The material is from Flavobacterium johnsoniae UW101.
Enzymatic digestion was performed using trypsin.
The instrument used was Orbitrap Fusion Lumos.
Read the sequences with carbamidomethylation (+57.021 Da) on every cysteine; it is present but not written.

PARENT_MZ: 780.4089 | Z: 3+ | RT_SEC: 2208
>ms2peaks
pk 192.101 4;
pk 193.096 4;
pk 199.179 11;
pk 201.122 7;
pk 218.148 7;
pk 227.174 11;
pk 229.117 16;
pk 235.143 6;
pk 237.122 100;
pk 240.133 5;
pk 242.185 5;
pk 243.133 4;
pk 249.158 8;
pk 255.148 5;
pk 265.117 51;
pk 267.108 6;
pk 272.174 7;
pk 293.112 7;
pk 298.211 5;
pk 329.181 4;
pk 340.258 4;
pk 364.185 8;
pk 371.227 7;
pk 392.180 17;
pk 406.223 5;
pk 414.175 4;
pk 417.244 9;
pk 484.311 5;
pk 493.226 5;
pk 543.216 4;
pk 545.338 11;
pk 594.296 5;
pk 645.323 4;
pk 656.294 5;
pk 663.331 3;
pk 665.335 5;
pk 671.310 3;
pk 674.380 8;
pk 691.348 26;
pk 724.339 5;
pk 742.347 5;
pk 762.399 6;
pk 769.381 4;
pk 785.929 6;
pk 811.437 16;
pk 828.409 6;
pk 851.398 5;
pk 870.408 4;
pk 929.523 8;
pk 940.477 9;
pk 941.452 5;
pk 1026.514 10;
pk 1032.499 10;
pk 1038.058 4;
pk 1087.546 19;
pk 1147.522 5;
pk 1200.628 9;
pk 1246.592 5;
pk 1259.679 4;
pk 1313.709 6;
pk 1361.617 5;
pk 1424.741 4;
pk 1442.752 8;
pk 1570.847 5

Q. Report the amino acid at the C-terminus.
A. K, lysine.

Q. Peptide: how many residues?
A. The peptide is 19 residues long.

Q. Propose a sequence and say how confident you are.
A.
  TYVEYIKELIFEHEKAQAK (0.99)

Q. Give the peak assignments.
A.
y2-NH3: 201.122
y2: 218.148
internal-VE: 229.117
a2: 237.122
internal-IK: 242.185
internal-EL: 243.133
b2: 265.117
internal-EH: 267.108
internal-EY: 293.112
y3-NH3: 329.181
b3: 364.185
internal-IKE: 371.227
internal-YVE: 392.180
y7++: 406.223
internal-FEH: 414.175
y4: 417.244
internal-IKEL: 484.311
b4: 493.226
internal-FEHE: 543.216
y5: 545.338
b5: 656.294
y6: 674.380
y13++: 785.929
y7: 811.437
y8: 940.477
b8: 1026.514
y17++: 1038.058
y9: 1087.546
y10: 1200.628
y11: 1313.709
y12-H2O: 1424.741
y12: 1442.752
y13: 1570.847
Further peaks fit a co-eluting peptide: ILLAIDPDKDVDGFHPTNFGR (3+), giving b2 227.174, b3 340.258, y5 594.296, y6 691.348, y7 828.409, y9 1032.499, y10 1147.522, y11 1246.592, y12 1361.617